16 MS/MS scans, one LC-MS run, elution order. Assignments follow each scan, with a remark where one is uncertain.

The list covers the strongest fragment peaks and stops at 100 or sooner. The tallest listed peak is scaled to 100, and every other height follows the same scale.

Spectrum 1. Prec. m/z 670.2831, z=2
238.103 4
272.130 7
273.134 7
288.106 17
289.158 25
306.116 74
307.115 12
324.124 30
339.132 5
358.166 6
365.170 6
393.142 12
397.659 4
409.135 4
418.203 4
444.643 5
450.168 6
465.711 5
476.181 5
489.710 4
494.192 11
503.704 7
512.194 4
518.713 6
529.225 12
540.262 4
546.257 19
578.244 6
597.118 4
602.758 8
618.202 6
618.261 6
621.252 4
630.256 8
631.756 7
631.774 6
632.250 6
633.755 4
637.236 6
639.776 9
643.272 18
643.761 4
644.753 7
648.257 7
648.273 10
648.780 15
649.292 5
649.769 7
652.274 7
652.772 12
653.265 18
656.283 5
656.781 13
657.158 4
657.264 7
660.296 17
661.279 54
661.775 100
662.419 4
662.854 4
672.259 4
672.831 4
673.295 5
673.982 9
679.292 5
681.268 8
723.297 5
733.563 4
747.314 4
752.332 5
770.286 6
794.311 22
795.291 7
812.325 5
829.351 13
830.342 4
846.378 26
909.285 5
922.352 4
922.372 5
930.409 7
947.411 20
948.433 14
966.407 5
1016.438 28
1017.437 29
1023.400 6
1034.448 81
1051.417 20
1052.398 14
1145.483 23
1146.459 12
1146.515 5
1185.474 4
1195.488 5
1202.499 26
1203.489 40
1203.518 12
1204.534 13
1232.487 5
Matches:
1. HGE(-18.01)STWNQENR: moderate, 65%
2. HGES(-18.01)TWNQENR: very low, 20%
The peaks do not settle the modification site.
Peak identities for the leading candidate: 272.130 (y2-17), 288.106 (b3-18), 289.158 (y2), 306.116 (b3), 393.142 (b4), 397.659 (b7^2), 418.203 (y3), 476.181 (b5-18), 494.192 (b5), 529.225 (y4-17), 546.257 (y4), 643.272 (y5-17), 660.296 (y5), 661.279 (p-18^2), 661.775 (p-17^2), 794.311 (b7), 829.351 (y6-17), 846.378 (y6), 922.372 (b8), 947.411 (y7), 1016.438 (y8-18), 1017.437 (y8-17), 1034.448 (y8), 1051.417 (b9), 1145.483 (y9), 1185.474 (y10-17), 1202.499 (y10)

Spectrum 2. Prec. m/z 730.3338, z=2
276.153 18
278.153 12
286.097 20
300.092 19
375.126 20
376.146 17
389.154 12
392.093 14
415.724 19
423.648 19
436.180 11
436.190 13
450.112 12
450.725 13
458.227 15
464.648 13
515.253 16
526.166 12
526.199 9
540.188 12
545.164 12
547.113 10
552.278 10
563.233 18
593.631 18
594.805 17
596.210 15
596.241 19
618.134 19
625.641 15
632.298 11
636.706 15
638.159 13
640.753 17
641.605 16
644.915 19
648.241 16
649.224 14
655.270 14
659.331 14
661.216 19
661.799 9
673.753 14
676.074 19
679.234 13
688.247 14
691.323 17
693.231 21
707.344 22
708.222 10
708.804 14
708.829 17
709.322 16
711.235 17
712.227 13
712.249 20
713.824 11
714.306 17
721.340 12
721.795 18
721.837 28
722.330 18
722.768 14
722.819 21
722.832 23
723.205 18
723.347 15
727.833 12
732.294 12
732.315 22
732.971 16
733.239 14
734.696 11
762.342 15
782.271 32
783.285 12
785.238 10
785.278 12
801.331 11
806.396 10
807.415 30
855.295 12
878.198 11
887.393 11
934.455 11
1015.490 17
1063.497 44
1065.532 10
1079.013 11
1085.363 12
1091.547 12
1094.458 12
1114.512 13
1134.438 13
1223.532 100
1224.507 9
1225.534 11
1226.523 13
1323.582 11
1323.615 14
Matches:
1. HVC(+57.02)EQFQENIR: high, 90%
Molecular formula: C61H94N20O20S | Calculated monoisotopic mass: 1458.6674 Da | Bonds covered: 6 of 10 | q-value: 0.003
Peak identities: 526.199 (b4), 659.331 (y5), 661.799 (y10^2), 806.396 (y6), 934.455 (y7), 1063.497 (y8), 1223.532 (y9)

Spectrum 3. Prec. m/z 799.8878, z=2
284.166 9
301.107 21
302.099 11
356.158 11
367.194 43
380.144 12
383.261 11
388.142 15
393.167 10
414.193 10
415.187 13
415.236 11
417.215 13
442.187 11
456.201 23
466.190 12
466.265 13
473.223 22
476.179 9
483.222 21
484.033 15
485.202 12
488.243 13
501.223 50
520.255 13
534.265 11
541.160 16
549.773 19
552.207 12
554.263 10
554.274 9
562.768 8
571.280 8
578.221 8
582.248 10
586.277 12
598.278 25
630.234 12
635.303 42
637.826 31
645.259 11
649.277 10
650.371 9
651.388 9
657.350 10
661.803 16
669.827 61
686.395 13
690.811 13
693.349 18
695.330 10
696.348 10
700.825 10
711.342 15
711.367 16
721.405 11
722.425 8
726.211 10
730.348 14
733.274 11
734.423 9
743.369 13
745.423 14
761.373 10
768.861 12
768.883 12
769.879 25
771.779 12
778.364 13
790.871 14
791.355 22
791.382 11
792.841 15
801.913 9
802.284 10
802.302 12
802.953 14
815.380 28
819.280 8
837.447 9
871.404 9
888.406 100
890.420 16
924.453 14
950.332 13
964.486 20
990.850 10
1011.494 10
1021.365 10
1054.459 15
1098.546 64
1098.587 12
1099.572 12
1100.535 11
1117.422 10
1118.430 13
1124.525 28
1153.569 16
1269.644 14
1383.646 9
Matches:
1. SLEGNPLPEQSYHK: moderate, 75%
Peak identities: 284.166 (y2), 414.193 (int LEGN), 442.187 (int PEQS), 483.222 (b5-18), 501.223 (b5), 534.265 (y4), 549.773 (y9^2), 598.278 (b6), 635.303 (y11^2), 690.811 (y12-18^2), 693.349 (b7-18), 711.367 (b7), 790.871 (p-18^2), 791.355 (y6), 791.382 (p-17^2), 871.404 (y7-17), 888.406 (y7), 1098.546 (y9)

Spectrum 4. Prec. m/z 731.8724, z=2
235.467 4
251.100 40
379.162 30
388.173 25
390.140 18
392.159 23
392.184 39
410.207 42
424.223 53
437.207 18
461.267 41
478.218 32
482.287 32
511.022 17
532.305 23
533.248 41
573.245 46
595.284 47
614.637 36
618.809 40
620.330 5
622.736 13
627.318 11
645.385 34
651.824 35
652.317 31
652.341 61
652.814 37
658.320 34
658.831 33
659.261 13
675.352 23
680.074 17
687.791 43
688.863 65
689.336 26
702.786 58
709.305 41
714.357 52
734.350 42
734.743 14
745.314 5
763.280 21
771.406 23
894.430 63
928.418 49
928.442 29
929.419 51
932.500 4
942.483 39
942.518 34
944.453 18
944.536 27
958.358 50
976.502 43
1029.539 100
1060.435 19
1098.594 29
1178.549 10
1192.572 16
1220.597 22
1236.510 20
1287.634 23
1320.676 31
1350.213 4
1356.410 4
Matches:
1. AAQYSPEALASVQK: high, 85%
Molecular formula: C64H103N17O22 | Calculated monoisotopic mass: 1461.7464 Da | Bonds covered: 6 of 13 | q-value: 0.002
Peak identities: 461.267 (y4), 532.305 (y5), 645.385 (y6), 651.824 (y12-18^2), 652.317 (y12-17^2), 652.814 (y12-17^2 13C), 942.518 (y9), 1029.539 (y10), 1320.676 (y12)

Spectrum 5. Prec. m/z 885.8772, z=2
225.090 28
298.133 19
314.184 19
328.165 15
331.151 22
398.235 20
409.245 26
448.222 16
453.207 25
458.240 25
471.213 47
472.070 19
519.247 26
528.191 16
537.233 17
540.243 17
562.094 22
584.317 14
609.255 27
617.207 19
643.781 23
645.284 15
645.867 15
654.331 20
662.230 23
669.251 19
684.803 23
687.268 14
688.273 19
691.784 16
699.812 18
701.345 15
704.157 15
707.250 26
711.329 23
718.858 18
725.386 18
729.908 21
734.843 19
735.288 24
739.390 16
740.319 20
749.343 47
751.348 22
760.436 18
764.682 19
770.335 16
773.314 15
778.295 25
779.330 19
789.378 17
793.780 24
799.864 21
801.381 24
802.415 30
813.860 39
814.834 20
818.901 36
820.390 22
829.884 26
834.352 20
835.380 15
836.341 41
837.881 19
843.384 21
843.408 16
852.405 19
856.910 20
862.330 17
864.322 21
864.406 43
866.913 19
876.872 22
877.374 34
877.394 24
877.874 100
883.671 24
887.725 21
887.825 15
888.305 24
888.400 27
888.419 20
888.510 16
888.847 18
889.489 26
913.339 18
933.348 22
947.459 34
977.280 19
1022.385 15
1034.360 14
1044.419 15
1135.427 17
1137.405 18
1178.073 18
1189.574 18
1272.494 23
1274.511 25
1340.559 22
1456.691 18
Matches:
1. NLGLTHDSAGC(+57.02)YC(+57.02)FR: low, 55%
Peak identities: 398.235 (b4), 645.284 (y4), 687.268 (y11^2), 735.288 (y12-17^2), 820.390 (b8-18), 862.330 (y6), 876.872 (p-18^2), 877.374 (p-17^2), 1135.427 (y9), 1272.494 (y10)

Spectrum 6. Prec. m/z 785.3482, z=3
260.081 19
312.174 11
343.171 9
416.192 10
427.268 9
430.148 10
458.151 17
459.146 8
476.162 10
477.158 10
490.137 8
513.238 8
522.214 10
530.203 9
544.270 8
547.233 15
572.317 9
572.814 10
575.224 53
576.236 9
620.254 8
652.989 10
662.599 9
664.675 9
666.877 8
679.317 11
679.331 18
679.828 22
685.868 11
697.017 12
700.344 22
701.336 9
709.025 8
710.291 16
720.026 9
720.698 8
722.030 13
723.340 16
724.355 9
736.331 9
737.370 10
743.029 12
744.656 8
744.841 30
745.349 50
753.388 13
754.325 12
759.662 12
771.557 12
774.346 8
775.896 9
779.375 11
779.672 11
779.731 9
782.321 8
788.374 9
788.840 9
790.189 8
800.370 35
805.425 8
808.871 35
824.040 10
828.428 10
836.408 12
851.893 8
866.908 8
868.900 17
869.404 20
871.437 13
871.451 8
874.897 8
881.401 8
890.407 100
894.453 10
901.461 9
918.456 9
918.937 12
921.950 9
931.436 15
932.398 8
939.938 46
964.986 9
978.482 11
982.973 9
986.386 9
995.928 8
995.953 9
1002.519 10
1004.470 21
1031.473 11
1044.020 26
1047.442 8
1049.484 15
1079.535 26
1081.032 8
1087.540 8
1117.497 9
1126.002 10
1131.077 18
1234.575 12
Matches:
1. SGDSEVYQMGDVSQK(+43.01)TTWHR: very low, 30%
Peak identities: 260.081 (b3), 312.174 (y2), 458.151 (b5-18), 476.162 (b5), 547.233 (a6), 575.224 (b6), 679.331 (y11^2), 679.828 (y11^2 13C), 700.344 (y5), 736.331 (y12-17^2), 744.841 (y12^2), 745.349 (y12^2 13C), 779.672 (p-17^3), 800.370 (y13-17^2), 808.871 (y13^2), 871.451 (y6), 881.401 (y14-18^2), 890.407 (y14^2), 931.436 (y15-17^2), 939.938 (y15^2), 995.953 (y16-17^2), 1004.470 (y16^2)

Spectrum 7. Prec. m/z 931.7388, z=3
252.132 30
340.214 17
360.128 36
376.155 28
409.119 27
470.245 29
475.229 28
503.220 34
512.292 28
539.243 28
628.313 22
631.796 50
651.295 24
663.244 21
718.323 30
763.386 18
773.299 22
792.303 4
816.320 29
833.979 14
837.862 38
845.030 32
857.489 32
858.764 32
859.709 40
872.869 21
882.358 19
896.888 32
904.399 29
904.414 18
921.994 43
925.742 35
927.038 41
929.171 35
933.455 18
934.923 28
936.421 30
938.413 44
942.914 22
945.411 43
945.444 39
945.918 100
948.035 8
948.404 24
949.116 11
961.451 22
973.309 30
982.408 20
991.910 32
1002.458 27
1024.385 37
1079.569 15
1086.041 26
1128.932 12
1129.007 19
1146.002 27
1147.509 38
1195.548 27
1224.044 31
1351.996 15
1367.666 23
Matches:
1. ASGMGVC(+57.02)QLPGESHYVSFDGSN(+0.98)HSIR: low, 45%
Peak identities: 475.229 (a6), 503.220 (b6), 512.292 (y4), 663.244 (b7), 773.299 (b8-18), 896.888 (y16^2), 904.399 (b9), 925.742 (p-18^3), 936.421 (y17-18^2), 945.411 (y17^2), 945.918 (b18-17^2), 1146.002 (y20^2), 1195.548 (y21^2), 1224.044 (y22^2)

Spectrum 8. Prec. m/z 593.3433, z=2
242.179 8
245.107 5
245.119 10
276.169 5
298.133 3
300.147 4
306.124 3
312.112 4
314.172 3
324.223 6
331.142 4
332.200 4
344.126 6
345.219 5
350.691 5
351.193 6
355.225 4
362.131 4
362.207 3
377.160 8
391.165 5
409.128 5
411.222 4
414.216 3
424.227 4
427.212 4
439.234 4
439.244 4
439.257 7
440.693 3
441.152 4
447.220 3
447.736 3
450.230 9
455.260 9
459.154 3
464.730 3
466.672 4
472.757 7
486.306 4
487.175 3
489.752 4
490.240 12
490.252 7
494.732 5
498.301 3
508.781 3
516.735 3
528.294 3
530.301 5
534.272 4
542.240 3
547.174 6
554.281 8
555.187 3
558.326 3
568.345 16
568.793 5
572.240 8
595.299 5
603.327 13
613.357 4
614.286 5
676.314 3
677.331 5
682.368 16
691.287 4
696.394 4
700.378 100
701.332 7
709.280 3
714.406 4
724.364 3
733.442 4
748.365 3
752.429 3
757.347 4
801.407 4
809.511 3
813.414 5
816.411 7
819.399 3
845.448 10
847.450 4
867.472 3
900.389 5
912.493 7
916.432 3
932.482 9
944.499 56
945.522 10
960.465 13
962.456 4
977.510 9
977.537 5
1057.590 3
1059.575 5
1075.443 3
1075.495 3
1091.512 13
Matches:
1. KLPFPIIDDK: very high, 99%
Molecular formula: C57H92N12O15 | Calculated monoisotopic mass: 1184.6805 Da | Bonds covered: 7 of 9 | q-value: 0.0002
Peak identities: 242.179 (b2), 245.107 (y2-17), 324.223 (int PII), 350.691 (y6^2), 377.160 (y3), 424.227 (y7^2), 455.260 (int LPFP), 472.757 (y8^2), 486.306 (b4), 490.252 (y4), 554.281 (int PIIDD), 568.345 (int PFPII), 603.327 (y5), 682.368 (y6-18), 700.378 (y6), 809.511 (b7), 847.450 (y7), 944.499 (y8), 1057.590 (y9)

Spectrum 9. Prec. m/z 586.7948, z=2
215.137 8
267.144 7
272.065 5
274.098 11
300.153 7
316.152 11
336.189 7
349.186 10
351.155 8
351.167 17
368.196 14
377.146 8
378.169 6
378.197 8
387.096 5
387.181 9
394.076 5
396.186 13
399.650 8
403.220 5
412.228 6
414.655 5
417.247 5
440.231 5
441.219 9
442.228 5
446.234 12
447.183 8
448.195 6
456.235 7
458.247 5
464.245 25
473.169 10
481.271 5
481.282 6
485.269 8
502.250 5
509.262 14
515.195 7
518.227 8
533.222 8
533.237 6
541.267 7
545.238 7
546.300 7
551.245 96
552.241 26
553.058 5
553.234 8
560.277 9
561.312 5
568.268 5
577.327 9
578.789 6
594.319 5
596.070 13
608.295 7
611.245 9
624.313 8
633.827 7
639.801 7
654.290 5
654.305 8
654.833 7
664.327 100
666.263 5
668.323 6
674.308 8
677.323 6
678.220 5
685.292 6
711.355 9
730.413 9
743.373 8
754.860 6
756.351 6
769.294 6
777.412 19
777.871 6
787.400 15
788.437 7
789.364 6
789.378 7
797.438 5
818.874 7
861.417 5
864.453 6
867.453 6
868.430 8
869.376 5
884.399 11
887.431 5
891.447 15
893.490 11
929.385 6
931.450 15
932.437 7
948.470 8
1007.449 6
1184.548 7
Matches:
1. (-18.01)-EIGNIISDAMK: moderate, 75%
Peak identities: 349.186 (y3), 378.169 (b4-18), 387.181 (int ISDA), 396.186 (b4), 446.234 (y8^2), 447.183 (y4-17), 481.271 (a5), 509.262 (b5), 533.237 (y5-18), 551.245 (y5), 664.327 (y6), 777.412 (y7), 891.447 (y8), 931.450 (y9-17), 948.470 (y9)

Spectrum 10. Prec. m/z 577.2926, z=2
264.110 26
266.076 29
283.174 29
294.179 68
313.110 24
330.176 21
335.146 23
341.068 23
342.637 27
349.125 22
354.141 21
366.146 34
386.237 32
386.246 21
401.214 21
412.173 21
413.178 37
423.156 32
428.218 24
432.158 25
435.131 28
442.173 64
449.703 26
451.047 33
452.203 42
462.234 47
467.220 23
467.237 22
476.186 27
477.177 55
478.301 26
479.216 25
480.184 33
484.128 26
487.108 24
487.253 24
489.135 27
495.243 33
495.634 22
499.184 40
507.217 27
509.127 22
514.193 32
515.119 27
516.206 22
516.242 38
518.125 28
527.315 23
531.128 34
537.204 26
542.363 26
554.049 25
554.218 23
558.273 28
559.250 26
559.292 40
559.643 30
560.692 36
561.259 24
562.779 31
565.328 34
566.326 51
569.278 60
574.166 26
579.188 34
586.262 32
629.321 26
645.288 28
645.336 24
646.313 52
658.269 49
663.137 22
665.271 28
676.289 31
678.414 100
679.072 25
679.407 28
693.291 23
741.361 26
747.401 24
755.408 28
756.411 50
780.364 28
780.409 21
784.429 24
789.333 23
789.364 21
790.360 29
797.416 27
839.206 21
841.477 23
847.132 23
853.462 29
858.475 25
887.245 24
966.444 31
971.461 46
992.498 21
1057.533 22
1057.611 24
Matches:
1. GSGE(-18.01)YLSLAFK: very low, 20%
2. GS(-18.01)GEYLSLAFK: very low, 20%
The peaks do not settle the modification site.
Peak identities for the leading candidate: 283.174 (y5^2), 294.179 (y2), 313.110 (b4), 476.186 (b5), 478.301 (y4), 565.328 (y5), 658.269 (b7-18), 676.289 (b7), 678.414 (y6), 789.364 (b8), 841.477 (y7), 992.498 (y9-17)

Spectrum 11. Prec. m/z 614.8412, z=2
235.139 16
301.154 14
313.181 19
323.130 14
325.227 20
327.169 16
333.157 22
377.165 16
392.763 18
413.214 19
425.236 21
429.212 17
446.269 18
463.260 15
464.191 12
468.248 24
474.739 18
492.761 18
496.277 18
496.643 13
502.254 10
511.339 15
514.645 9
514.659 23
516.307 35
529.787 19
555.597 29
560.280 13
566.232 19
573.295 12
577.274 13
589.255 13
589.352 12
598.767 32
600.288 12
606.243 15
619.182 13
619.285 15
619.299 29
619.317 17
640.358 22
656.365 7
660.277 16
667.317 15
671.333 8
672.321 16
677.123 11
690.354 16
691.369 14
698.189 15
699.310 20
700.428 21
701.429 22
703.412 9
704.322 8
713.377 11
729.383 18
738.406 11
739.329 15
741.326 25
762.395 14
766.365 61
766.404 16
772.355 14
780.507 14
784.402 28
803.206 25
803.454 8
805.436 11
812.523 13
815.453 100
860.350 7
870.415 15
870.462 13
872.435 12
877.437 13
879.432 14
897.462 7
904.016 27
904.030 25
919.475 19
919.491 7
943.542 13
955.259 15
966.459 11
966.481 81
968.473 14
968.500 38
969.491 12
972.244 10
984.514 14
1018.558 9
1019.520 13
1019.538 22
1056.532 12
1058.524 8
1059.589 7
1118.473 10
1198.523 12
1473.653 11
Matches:
1. GIDKDAIAQAVK: very high, 99%
Molecular formula: C53H93N15O18 | Calculated monoisotopic mass: 1227.6823 Da | Bonds covered: 7 of 11 | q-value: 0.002
Peak identities: 516.307 (y5), 529.787 (y10^2), 600.288 (b6), 700.428 (y7), 713.377 (b7), 766.404 (b8-18), 784.402 (b8), 815.453 (y8), 943.542 (y9), 966.481 (b10-17)

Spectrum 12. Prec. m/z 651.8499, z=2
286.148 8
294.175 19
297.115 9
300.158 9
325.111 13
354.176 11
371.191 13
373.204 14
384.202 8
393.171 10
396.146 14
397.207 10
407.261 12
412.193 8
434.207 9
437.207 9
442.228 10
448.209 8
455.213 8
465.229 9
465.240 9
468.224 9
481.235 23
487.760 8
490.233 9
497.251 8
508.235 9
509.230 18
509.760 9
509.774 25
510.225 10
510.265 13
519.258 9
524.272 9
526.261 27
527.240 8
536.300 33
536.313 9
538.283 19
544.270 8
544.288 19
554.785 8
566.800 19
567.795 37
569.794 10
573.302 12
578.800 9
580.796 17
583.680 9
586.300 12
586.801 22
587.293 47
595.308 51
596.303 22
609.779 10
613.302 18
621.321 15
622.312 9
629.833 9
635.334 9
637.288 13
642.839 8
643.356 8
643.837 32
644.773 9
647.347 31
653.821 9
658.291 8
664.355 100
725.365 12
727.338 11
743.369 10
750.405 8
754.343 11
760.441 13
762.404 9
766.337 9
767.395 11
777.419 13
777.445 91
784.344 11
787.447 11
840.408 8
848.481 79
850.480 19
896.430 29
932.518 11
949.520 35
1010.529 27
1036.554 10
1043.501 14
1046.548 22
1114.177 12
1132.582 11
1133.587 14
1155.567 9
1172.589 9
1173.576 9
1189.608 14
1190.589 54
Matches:
1. ISKQE(-18.01)AQELFK: low, 45%
2. IS(-18.01)KQEAQELFK: low, 45%
The peaks do not settle the modification site.
Peak identities for the leading candidate: 294.175 (y2), 371.191 (int QEL), 384.202 (b7^2), 407.261 (y3), 442.228 (int AQEL), 536.313 (y4), 569.794 (b10-18^2), 578.800 (b10^2), 586.300 (y10-18^2), 586.801 (y10-17^2), 595.308 (y10^2), 621.321 (b6-18), 622.312 (b6-17), 642.839 (p-18^2), 664.355 (y5), 767.395 (b7), 896.430 (b8), 1172.589 (y10-17), 1189.608 (y10)

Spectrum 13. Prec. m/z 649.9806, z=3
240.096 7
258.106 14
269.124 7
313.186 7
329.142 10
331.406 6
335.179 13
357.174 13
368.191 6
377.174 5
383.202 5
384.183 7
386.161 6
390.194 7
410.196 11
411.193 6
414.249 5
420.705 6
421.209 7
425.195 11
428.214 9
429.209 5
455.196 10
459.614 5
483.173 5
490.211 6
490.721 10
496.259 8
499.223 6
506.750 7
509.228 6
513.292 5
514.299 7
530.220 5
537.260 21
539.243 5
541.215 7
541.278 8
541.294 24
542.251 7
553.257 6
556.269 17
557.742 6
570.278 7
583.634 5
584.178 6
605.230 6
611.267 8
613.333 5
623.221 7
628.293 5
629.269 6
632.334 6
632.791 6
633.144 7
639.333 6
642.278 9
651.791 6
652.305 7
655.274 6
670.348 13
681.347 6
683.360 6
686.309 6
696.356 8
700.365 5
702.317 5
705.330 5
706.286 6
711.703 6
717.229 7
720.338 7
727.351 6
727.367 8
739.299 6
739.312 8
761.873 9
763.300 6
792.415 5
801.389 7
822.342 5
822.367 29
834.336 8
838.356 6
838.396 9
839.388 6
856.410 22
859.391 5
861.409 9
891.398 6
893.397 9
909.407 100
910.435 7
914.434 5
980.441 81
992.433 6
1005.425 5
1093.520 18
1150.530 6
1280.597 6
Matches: none found

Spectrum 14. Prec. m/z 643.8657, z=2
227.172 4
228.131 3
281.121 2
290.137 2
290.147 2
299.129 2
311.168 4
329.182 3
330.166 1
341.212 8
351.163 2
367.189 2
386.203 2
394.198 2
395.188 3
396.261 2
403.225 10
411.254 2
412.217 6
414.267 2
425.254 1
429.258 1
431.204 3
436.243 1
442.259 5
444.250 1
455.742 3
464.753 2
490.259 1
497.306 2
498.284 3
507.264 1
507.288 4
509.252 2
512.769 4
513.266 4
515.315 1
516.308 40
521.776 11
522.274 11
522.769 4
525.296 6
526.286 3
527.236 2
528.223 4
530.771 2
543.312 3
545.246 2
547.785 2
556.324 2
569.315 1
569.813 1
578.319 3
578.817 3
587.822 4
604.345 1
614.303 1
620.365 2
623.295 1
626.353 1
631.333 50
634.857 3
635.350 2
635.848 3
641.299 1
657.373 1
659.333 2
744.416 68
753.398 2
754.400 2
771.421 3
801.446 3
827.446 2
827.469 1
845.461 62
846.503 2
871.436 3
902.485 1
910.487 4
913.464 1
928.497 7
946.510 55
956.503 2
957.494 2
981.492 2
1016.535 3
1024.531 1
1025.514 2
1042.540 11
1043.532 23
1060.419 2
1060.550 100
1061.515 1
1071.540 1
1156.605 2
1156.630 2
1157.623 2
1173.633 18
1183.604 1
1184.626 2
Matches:
1. ILNTTLDLLDR: very high, 99%
Molecular formula: C56H99N15O19 | Calculated monoisotopic mass: 1285.7242 Da | Bonds covered: 8 of 10 | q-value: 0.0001
Peak identities: 227.172 (b2), 228.131 (int LN), 341.212 (b3), 403.225 (y3), 414.267 (a4), 442.259 (b4), 464.753 (y8-18^2), 515.315 (a5), 516.308 (y4), 521.776 (y9-18^2), 522.274 (y9-18^2 13C), 525.296 (b5-18), 526.286 (b5-17), 543.312 (b5), 578.319 (y10-18^2), 578.817 (y10-18^2 13C), 614.303 (y5-17), 631.333 (y5), 634.857 (p-18^2), 635.350 (p-17^2), 635.848 (p-17^2 13C), 744.416 (y6), 753.398 (b7-18), 771.421 (b7), 827.446 (y7-18), 845.461 (y7), 928.497 (y8-18), 946.510 (y8), 1042.540 (y9-18), 1043.532 (y9-17), 1060.550 (y9), 1156.605 (y10-17), 1173.633 (y10)

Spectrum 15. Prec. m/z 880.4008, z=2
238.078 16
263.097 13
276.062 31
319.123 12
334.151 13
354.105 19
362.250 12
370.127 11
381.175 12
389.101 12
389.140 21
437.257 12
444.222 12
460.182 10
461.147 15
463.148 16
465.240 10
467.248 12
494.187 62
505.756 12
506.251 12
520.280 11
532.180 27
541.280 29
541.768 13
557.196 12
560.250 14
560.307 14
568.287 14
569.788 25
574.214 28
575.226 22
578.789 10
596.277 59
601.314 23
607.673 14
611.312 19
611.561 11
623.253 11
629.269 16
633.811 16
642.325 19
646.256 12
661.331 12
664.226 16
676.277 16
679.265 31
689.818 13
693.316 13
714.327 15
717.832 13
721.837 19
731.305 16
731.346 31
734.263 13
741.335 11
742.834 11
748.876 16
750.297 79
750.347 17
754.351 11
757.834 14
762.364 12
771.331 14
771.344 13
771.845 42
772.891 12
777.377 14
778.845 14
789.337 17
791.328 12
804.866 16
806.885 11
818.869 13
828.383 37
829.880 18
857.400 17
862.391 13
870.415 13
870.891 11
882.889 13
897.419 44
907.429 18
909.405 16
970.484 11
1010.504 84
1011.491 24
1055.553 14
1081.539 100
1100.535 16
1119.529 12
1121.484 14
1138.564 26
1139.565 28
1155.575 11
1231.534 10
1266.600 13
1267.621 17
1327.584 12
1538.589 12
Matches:
1. DVLHMPGFLAGQC(+57.02)DLS: very high, 99%
Molecular formula: C76H118N20O24S2 | Calculated monoisotopic mass: 1758.8069 Da | Bonds covered: 9 of 15 | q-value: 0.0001
Peak identities: 465.240 (b4), 494.187 (y4), 505.756 (b9^2), 541.280 (b10^2), 568.287 (a5), 569.788 (b11^2), 596.277 (b5), 633.811 (b12^2), 679.265 (y6), 750.297 (y7), 750.347 (b7), 771.344 (b14^2), 818.869 (b15-18^2), 897.419 (b8), 1010.504 (b9), 1081.539 (b10), 1138.564 (b11), 1139.565 (b11 13C), 1266.600 (b12)

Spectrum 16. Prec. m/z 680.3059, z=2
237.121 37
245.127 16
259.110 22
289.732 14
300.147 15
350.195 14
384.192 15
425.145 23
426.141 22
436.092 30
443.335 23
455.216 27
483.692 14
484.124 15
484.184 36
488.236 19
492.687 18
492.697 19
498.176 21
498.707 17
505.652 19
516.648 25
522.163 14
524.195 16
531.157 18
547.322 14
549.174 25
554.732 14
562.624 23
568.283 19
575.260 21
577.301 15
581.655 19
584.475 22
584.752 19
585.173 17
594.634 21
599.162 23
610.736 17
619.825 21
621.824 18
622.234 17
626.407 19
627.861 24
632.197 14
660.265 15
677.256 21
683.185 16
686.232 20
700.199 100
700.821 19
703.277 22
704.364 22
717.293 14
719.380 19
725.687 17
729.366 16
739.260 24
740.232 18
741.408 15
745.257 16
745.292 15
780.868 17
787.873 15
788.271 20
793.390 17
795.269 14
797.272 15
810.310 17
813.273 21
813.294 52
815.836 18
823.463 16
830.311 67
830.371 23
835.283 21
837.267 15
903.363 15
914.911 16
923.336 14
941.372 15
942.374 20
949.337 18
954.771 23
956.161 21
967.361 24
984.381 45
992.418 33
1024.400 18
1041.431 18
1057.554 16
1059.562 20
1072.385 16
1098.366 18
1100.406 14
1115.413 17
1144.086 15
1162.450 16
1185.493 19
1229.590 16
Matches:
1. TYC(+57.02)C(+57.02)DLK(+43.01)MLI: high, 90%
Molecular formula: C57H94N14O18S3 | Calculated monoisotopic mass: 1358.6033 Da | Bonds covered: 6 of 9 | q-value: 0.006
Peak identities: 237.121 (a2), 425.145 (b3), 483.692 (b7-18^2), 484.184 (b7-17^2), 492.697 (b7^2), 547.322 (y4), 585.173 (b4), 700.199 (b5), 795.269 (b6-18), 967.361 (b7-17), 984.381 (b7), 1115.413 (b8)

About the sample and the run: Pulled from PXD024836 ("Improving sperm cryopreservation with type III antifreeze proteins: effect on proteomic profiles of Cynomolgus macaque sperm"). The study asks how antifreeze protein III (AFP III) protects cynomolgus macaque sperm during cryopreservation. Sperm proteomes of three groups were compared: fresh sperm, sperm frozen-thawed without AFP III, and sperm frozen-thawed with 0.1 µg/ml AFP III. Conditions of this sample: organism: Macaca fascicularis; material: sperm. The peptides result from digestion with trypsin. The mass spectrometer was timsTOF Pro.